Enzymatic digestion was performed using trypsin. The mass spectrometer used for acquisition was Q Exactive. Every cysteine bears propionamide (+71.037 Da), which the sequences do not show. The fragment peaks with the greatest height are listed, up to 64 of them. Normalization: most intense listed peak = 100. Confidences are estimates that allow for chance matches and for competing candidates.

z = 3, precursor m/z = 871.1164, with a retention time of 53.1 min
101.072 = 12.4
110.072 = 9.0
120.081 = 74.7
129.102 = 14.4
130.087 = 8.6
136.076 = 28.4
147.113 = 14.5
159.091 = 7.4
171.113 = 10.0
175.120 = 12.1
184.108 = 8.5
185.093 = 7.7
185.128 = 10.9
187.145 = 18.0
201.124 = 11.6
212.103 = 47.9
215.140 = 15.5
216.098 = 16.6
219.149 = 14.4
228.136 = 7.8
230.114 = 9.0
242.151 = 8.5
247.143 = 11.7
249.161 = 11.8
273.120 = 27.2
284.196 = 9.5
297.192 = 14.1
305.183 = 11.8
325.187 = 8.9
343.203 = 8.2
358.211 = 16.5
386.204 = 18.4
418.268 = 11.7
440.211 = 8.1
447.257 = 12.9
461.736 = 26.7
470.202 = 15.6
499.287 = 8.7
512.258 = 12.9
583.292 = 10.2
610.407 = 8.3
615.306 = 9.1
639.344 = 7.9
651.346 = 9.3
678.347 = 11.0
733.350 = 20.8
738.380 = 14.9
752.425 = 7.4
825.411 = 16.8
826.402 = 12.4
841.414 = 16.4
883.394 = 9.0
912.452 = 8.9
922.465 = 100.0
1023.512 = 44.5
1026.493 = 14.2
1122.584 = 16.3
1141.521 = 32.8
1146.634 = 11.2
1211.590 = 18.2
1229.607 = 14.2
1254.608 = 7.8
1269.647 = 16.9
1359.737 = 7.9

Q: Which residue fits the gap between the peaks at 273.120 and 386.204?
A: The interval measures 113.084 and matches leucine or isoleucine (L/I), residue mass 113.084.

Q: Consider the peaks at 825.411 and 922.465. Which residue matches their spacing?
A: Difference 97.054, in line with proline (P) (residue mass 97.053).

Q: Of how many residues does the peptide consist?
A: 26 amino acid residues.

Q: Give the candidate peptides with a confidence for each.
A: SQGILGTIAGDDTIFVTPSSGFTAQK
Match confidence: 99%
Other contenders: none in contention

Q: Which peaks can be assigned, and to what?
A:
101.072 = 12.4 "imm Q"
110.072 = 9.0 "unassigned"
120.081 = 74.7 "imm F"
129.102 = 14.4 "y1-H2O"
130.087 = 8.6 "y1-NH3"
136.076 = 28.4 "unassigned"
147.113 = 14.5 "y1"
159.091 = 7.4 "unassigned"
171.113 = 10.0 "internal GI"
175.120 = 12.1 "unassigned"
184.108 = 8.5 "unassigned"
185.093 = 7.7 "internal PS"
185.128 = 10.9 "internal IA"
187.145 = 18.0 "internal TI-CO"
201.124 = 11.6 "internal VT"
212.103 = 47.9 "unassigned"
215.140 = 15.5 "internal TI"
216.098 = 16.6 "b2"
219.149 = 14.4 "internal FV-CO"
228.136 = 7.8 "unassigned"
230.114 = 9.0 "unassigned"
242.151 = 8.5 "internal IAG"
247.143 = 11.7 "internal FV"
249.161 = 11.8 "unassigned"
273.120 = 27.2 "b3"
284.196 = 9.5 "internal GIL"
297.192 = 14.1 "unassigned"
305.183 = 11.8 "unassigned"
325.187 = 8.9 "unassigned"
343.203 = 8.2 "unassigned"
358.211 = 16.5 "a4"
386.204 = 18.4 "b4"
418.268 = 11.7 "unassigned"
440.211 = 8.1 "unassigned"
447.257 = 12.9 "y4"
461.736 = 26.7 "y9 2+"
470.202 = 15.6 "unassigned"
499.287 = 8.7 "b5"
512.258 = 12.9 "y10 2+"
583.292 = 10.2 "unassigned"
610.407 = 8.3 "unassigned"
615.306 = 9.1 "unassigned"
639.344 = 7.9 "b7-H2O"
651.346 = 9.3 "y6"
678.347 = 11.0 "unassigned"
733.350 = 20.8 "unassigned"
738.380 = 14.9 "y7"
752.425 = 7.4 "b8-H2O"
825.411 = 16.8 "y8"
826.402 = 12.4 "unassigned"
841.414 = 16.4 "unassigned"
883.394 = 9.0 "unassigned"
912.452 = 8.9 "y18-H2O 2+"
922.465 = 100.0 "y9"
1023.512 = 44.5 "y10"
1026.493 = 14.2 "unassigned"
1122.584 = 16.3 "y11"
1141.521 = 32.8 "unassigned"
1146.634 = 11.2 "unassigned"
1211.590 = 18.2 "b13-H2O"
1229.607 = 14.2 "b13"
1254.608 = 7.8 "unassigned"
1269.647 = 16.9 "y12"
1359.737 = 7.9 "unassigned"

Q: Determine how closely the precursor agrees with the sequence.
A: The m/z should be 871.1132 in theory, so the error is +3.7 ppm.

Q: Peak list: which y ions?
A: y1, y4, y6, y7, y8, y9, y10, y11 and y12.